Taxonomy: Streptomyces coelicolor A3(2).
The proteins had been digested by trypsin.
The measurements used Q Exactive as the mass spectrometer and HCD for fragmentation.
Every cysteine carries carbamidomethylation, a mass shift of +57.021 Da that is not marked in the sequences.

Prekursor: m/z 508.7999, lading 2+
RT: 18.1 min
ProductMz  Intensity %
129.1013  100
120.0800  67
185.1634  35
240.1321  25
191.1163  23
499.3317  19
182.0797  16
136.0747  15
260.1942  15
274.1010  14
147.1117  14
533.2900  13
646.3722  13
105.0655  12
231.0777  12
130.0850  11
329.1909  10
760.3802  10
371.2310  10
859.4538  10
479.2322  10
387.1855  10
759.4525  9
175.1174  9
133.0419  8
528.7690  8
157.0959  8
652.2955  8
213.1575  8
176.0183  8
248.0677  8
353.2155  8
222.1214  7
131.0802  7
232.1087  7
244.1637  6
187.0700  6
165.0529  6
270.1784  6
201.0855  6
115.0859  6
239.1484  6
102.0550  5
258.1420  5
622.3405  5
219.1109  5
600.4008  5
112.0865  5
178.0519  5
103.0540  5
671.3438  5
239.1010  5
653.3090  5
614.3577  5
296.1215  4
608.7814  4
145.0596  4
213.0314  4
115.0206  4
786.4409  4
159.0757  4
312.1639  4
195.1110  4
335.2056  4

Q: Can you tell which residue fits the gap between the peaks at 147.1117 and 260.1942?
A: Difference 113.0825, in line with leucine or isoleucine (L/I) (residue mass 113.0841).

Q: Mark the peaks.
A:
102.0550 → a1
129.1013 → y1-H2O
130.0850 → y1-NH3
147.1117 → y1
240.1321 → b2-H2O
258.1420 → b2
260.1942 → y2
353.2155 → b3-H2O
371.2310 → b3
533.2900 → y5
646.3722 → y6
759.4525 → y7

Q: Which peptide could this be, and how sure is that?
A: EKIISGEIK
Confidence: very strong, 99%

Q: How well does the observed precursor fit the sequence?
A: Computed m/z 508.8030, giving -6.0 ppm error.

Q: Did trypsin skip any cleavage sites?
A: The number of missed sites is 1: after K2.

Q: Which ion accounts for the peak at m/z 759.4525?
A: The peak at m/z 759.4525 is y7: the last 7 residues (IISGEIK), charge 1+.